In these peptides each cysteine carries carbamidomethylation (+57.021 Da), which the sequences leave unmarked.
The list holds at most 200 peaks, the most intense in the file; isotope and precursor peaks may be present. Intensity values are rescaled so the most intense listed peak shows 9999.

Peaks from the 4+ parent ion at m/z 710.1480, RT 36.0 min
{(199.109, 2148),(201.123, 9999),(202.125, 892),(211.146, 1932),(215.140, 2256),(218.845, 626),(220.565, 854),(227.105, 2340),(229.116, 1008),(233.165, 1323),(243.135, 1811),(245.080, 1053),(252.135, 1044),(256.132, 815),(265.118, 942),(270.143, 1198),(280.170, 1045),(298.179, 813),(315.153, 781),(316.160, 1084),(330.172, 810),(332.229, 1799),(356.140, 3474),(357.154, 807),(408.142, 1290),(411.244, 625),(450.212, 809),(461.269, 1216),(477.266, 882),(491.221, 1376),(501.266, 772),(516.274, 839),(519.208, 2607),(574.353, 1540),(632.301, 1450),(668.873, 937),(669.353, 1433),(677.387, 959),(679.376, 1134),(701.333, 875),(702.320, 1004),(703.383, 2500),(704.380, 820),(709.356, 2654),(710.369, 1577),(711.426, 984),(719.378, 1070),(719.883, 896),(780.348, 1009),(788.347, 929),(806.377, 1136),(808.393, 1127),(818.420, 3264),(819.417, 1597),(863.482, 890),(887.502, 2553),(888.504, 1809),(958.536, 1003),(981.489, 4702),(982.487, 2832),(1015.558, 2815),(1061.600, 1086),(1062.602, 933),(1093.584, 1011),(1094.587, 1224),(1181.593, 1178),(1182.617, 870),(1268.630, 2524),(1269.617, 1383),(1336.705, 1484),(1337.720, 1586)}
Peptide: LSSVFIETPISLITPSHGAPLSLGSSVK
How sure: low
Next best: none
Annotated peaks: 201.123 b2 | 202.125 b2+i | 270.143 b3-H2O | 477.266 y5 | 516.274 b5-H2O | 668.873 y14²⁺ | 677.387 y7 | 719.378 y15²⁺ | 719.883 y15²⁺+i | 887.502 y9 | 888.504 y9+i | 958.536 y10 | 1015.558 y11 | 1336.705 y14

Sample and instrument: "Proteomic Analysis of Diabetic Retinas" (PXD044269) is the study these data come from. The sample derives from Mus musculus. Experimental condition: strain: C57BL/6J; material: retina; extract: global proteome (no glycan enrichment). The digestion used trypsin. Data were collected with HCD fragmentation on LTQ Orbitrap Velos.